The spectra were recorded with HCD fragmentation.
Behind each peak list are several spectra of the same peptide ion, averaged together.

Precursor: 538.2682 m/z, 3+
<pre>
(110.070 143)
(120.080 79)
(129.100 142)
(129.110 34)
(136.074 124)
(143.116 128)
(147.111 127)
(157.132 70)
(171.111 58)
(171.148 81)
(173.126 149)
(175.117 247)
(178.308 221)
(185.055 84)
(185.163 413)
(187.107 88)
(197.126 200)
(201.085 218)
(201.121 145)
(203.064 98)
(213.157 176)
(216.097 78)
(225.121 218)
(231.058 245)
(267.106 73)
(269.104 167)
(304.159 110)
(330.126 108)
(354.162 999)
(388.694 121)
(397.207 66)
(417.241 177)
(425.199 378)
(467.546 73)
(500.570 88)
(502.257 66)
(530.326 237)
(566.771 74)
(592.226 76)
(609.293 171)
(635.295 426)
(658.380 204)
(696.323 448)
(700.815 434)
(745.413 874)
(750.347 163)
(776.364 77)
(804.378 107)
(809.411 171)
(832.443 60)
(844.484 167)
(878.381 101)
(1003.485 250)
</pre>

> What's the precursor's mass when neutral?
1611.783 Da, from (m/z − 1.00728) × 3.

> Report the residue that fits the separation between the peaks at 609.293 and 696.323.
It works out to 87.030, which fits serine (S) (residue mass 87.032).

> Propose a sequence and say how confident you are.
IVMHEGHLSGEFTR
How sure: 99%

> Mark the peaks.
y6 = 696.323; y12^2+ = 700.815; y11^2+ = 635.295; a2 = 185.163; y9 = 1003.485; y1 = 175.117; b2 = 213.157; y5 = 609.293; y7 = 809.411; y13^2+ = 750.347; imm. H = 110.070; b7 = 804.378; y13^3+ = 500.570; imm. F = 120.080; y10^2+ = 566.771; y12^3+ = 467.546; imm. R = 129.110